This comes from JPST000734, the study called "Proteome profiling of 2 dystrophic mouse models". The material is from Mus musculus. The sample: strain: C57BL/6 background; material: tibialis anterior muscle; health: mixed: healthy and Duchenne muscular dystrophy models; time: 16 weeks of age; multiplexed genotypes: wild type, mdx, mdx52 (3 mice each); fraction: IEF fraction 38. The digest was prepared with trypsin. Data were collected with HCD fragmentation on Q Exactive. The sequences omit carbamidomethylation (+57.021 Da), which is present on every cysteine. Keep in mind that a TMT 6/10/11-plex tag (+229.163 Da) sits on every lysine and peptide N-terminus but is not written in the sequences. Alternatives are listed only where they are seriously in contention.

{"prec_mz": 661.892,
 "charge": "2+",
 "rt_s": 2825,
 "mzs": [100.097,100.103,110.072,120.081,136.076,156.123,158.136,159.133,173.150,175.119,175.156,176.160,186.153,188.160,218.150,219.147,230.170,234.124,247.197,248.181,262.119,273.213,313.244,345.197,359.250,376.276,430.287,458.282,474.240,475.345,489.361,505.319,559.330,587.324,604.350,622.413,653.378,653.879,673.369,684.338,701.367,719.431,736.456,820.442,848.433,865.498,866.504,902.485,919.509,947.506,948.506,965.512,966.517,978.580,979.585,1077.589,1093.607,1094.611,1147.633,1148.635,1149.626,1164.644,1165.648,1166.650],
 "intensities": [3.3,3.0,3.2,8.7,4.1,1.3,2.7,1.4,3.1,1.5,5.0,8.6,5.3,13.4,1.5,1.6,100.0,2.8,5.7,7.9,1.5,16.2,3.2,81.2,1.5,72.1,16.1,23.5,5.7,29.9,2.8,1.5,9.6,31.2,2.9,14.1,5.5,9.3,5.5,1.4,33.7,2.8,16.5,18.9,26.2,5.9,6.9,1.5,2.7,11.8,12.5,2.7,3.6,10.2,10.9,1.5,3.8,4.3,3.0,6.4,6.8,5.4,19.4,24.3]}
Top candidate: DLENFVK
ID confidence: firm
Also possible: n/a
PTMs: only the fixed ones | Elemental formula: C55[13C]8H101N11[15N]2O17 | Calculated monoisotopic mass: 1321.7647 Da | Explained intensity: 73% | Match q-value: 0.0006 | Protein match: Utrophin (Utrn, E9Q6R7)
Interpreted peaks: 230.170 = whole tag, 345.197 = b1, 376.276 = y1, 701.367 = b4, 587.324 = b3, 475.345 = y2, 848.433 = b5, 458.282 = b2, 820.442 = a5, 736.456 = y4, 430.287 = a2, 622.413 = y3, 948.506 = b6 isotope, 947.506 = b6, 979.585 = y6 isotope, 978.580 = y6, 559.330 = a3, 120.081 = imm(F), 865.498 = y5, 653.378 = precursor-NH3 2+, 673.369 = a4, 719.431 = y4-NH3, 234.124 = int. NF-CO, 919.509 = a6, 262.119 = int. NF, 359.250 = y1-NH3, 684.338 = b4-NH3